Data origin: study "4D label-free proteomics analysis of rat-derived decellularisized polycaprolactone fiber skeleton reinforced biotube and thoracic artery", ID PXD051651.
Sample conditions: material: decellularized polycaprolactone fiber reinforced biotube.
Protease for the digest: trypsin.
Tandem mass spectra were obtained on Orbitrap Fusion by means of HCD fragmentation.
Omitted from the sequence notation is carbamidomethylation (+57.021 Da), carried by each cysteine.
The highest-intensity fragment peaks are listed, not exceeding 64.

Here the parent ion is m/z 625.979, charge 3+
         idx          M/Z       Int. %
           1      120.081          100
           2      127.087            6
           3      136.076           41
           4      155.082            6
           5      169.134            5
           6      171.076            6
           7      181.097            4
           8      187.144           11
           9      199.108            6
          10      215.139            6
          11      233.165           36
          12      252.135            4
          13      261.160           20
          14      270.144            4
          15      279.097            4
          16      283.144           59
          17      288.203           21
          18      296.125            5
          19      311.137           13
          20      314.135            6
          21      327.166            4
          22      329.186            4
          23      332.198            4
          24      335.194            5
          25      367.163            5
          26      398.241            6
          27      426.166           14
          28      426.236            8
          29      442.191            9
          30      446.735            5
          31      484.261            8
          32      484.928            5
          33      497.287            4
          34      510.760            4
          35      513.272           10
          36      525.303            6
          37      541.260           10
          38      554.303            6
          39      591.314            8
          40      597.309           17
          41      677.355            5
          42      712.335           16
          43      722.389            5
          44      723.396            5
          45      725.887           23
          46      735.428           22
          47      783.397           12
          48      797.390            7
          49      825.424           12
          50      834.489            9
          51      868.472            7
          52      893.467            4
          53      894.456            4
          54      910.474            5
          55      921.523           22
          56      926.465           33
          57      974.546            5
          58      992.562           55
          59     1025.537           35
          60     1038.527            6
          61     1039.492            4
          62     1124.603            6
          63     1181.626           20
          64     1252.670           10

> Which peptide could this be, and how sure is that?
FYDPTAGVVTLDGHDLR - very high

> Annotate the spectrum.
120.081 immonium F, 283.144 a(2), 136.076 immonium Y, 1025.537 y(9), 926.465 y(8), 725.887 y(14)(2+), 288.203 y(2), 1181.626 y(11), 597.309 y(5), 712.335 y(6), 426.166 b(3), 311.137 b(2), 825.424 y(7), 783.397 y(15)(2+), 187.144 TL-CO internal, 1252.670 y(12), 513.272 y(9)(2+), 426.236 PTAGV internal, 484.261 y(14)(3+), 591.314 y(11)(2+), 314.135 DPT internal, 1124.603 y(10), 199.108 PT internal, 215.139 TL internal, 525.303 PTAGVV internal, 296.125 DPT-H2O internal, 677.355 y(13)(2+), 252.135 PTA-H2O internal, 270.144 PTA internal, 279.097 YD internal, 181.097 PT-H2O internal, 327.166 PTAG internal
Further peaks fit a co-eluting peptide: FLASVSTVLTSK/2 at m/z 626.86, with 261.160 b(2), 332.198 b(3), 335.194 y(3), 735.428 y(7), 834.489 y(8), 921.523 y(9), 992.562 y(10)